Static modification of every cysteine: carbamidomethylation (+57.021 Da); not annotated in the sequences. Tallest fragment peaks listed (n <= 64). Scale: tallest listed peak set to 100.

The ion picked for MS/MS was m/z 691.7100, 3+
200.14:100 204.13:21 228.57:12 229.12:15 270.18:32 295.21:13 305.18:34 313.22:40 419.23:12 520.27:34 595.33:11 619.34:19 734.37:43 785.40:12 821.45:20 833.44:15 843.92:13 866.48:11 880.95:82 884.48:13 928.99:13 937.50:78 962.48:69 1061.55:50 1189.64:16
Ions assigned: {"b_2": 200.14, "y_2": 204.13, "int(VE)": 229.12, "b_3-H2O": 295.21, "y_3": 305.18, "b_3": 313.22, "y_4": 419.23, "y_5": 520.27, "y_11++": 595.33, "y_6": 619.34, "y_7": 734.37, "y_8": 833.44, "b_9-H2O": 866.48, "y_17++": 880.95, "b_9": 884.48, "y_18-NH3++": 928.99, "y_18++": 937.50, "y_9": 962.48, "y_10": 1061.55, "y_11": 1189.64}
First choice: AKIGQGETVKVEVDVTNTGK
Est. probability: 99%
Modified residues: none | Matched intensity: 89% | Backbone bonds with an ion: 12 of 19 | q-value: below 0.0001 | Protein: beta-glucosidase (CCNA_03149, A0A0H3CBJ4) | Protein positions: 702-721 | Organism: Caulobacter vibrioides | Precursor neutral mass: 2072.108 Da

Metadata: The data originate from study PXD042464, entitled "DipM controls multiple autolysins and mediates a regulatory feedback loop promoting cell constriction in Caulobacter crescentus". This sample is of Caulobacter vibrioides origin. Recorded for this sample: strain: NA1000 derivative; material: cells; extract: anti-FLAG co-immunoprecipitation after formaldehyde crosslinking. Digestion protease: trypsin. Fragmentation by HCD; spectra measured on Q Exactive Plus.